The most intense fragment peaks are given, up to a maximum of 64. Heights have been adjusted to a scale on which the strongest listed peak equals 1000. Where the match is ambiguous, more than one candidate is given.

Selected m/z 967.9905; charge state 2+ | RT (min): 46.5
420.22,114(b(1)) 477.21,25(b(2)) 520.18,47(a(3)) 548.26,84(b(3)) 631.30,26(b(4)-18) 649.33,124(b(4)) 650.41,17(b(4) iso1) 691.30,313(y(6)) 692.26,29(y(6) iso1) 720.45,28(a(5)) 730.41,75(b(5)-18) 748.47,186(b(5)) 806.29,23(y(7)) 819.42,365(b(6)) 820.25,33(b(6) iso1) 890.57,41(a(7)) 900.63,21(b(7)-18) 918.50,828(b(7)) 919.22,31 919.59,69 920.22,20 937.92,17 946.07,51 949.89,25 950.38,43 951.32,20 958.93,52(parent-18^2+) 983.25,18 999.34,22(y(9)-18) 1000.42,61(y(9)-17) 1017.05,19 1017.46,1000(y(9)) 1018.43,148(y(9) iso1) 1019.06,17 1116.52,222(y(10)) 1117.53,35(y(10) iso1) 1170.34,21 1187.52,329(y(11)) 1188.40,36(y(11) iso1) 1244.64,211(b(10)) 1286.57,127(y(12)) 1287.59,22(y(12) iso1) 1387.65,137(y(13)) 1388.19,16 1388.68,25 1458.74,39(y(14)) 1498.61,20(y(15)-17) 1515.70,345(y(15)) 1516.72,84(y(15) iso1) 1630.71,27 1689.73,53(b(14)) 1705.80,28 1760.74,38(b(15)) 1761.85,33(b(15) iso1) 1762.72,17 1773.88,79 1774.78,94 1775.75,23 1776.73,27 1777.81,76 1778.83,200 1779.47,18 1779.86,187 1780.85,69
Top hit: (+304.21)-DGATVAVPNDTTNEAR
Reliability: confident
Modified residues: a TMTpro tag on the N-terminus
Elemental formula: C73[13C]7H132N22[15N]2O31
Calculated mass: 1933.9666 Da
Bond coverage: 11 of 15
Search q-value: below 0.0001

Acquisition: The sample analysed here came from Streptomyces formicae. The enzyme used for digestion was trypsin. Instrument: Orbitrap Eclipse, CID. MS2 resolution: low (0.5 m/z tolerance).